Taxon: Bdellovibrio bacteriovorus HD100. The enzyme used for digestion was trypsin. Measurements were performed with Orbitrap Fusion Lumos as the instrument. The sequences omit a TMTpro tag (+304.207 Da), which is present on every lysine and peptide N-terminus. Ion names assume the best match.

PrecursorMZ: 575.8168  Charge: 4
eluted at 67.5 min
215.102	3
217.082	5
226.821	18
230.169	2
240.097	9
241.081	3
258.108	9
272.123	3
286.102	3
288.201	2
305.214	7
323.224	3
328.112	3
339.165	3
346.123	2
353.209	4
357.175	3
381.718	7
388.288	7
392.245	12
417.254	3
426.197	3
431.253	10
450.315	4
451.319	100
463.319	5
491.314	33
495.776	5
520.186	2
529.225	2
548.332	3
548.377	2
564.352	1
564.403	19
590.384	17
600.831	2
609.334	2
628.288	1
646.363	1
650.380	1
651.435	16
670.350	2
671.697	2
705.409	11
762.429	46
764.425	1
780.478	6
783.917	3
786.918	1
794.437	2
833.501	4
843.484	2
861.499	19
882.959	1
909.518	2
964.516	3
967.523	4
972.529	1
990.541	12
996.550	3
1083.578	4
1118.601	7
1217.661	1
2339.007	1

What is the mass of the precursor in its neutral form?
The m/z less the proton mass (1.00728), all multiplied by 4, is 2299.238 Da.

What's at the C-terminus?
Lysine, symbol K.

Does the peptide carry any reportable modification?
No, none.

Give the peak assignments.
215.102	internal VD
217.082	internal SE
240.097	internal EQ-H2O
258.108	internal EQ
272.123	internal VDG
305.214	intact tag
328.112	internal SEE-H2O
339.165	internal VEQ-H2O
346.123	internal SEE
357.175	internal VEQ
392.245	b1
451.319	y1
463.319	a2
491.314	b2
564.403	y2
590.384	b3
651.435	y3
705.409	b4
762.429	b5
780.478	y4
833.501	a6
843.484	b6-H2O
861.499	b6
909.518	y5
972.529	b7-H2O
990.541	b7
996.550	y6
1083.578	y7
1118.601	b8
1217.661	b9

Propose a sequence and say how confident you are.
SVVDGVEQVSSEESIK
How sure: 0.99

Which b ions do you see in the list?
b1, b2, b3, b4, b5, b6, b7, b8 and b9.